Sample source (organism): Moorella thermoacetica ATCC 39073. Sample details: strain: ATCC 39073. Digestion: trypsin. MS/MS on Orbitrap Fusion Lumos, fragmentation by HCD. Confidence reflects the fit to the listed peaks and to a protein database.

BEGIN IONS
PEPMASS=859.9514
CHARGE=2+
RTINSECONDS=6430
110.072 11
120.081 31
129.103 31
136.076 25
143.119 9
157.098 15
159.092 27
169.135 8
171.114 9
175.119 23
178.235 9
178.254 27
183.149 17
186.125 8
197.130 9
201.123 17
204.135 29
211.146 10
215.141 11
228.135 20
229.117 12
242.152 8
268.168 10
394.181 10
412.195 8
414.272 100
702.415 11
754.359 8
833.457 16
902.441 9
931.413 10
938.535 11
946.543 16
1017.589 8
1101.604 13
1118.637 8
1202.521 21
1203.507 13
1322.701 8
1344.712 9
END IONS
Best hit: GVAFGWYFTYIPIGK
Posterior probability: 99%
Mods: none; Theoretical neutral mass: 1717.8868 Da; Mass error: +0.8 ppm; Bonds covered: 7 of 14; Measured neutral mass: 1717.888 Da
Annotated peaks:
- 204.135: y2
- 414.272: y4
- 938.535: y8
- 1101.604: y9
- 1344.712: y11
- 157.098: b2
- 228.135: b3
- 186.125: y2-H2O
- 129.103: a2
- 143.119: internal-VA-CO
- 171.114: internal-VA
- 183.149: internal-IP-CO
- 211.146: internal-IP
- 268.168: internal-PIG
- 120.081: F immonium
- 136.076: Y immonium
- 159.092: W immonium